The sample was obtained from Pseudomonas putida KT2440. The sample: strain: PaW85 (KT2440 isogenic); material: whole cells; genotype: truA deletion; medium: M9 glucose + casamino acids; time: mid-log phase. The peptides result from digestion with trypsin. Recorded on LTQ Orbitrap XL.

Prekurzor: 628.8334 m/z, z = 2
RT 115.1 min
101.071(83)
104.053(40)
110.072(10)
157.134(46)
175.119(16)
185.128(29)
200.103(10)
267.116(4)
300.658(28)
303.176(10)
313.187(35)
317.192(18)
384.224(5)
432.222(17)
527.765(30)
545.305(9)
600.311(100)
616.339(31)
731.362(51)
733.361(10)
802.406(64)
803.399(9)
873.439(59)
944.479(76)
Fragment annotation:
* 175.119 = y1 +R
* 317.192 = y3 +AA
* 432.222 = y4 +D
* 545.305 = y5 +L
* 616.339 = y6 +A
* 731.362 = y7 +D
* 802.406 = y8 +A
* 873.439 = y9 +A
* 944.479 = y10 +A
* 185.128 = b2 +AL
* 313.187 = b3 +Q
* 384.224 = b4 +A
* 527.765 = y11-H2O 2+
* 157.134 = a2
* 200.103 = int QA
* 101.071 = imm Q
Ranked matches:
1. ALQAAADALDAAR - 99%
Calculated monoisotopic mass: 1255.6521 Da
Error: +0.1 ppm
Matched intensity: 73%
Bonds covered: 10 of 12
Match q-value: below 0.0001
Taxon: Pseudomonas putida
Measured neutral mass: 1255.652 Da